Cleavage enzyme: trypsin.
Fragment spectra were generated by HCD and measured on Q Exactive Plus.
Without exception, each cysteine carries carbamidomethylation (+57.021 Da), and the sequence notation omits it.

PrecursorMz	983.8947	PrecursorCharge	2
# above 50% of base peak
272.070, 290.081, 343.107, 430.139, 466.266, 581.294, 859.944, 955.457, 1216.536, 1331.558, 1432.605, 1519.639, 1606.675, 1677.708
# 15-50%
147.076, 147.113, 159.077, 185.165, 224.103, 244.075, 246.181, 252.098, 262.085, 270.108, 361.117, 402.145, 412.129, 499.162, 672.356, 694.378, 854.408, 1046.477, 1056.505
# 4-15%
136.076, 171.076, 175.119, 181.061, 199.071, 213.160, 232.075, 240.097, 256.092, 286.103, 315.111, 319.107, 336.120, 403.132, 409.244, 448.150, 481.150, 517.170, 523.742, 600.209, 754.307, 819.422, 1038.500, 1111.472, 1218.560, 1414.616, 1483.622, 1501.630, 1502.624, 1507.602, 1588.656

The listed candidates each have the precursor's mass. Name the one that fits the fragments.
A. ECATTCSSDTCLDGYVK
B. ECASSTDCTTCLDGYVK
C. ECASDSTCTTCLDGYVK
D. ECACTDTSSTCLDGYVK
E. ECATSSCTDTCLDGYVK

Candidate B, ECASSTDCTTCLDGYVK. For the b and y ions, the match counts are 12 for A, 18 for B, 16 for C, 12 for D and 13 for E.

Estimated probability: 99%
Peak identities:
136.076 → Y immonium
147.113 → y1
159.077 → internal AS
232.075 → internal CA
246.181 → y2
262.085 → a2
272.070 → b2-H2O
290.081 → b2
319.107 → internal CAS
336.120 → internal DGY
343.107 → b3-H2O
361.117 → b3
409.244 → y3
430.139 → b4-H2O
448.150 → b4
466.266 → y4
517.170 → b5-H2O
581.294 → y5
694.378 → y6
854.408 → y7
955.457 → y8
1038.500 → y9-H2O
1056.505 → y9
1216.536 → y10
1331.558 → y11
1432.605 → y12
1501.630 → y13-H2O
1502.624 → y13-NH3
1519.639 → y13
1588.656 → y14-H2O
1606.675 → y14
1677.708 → y15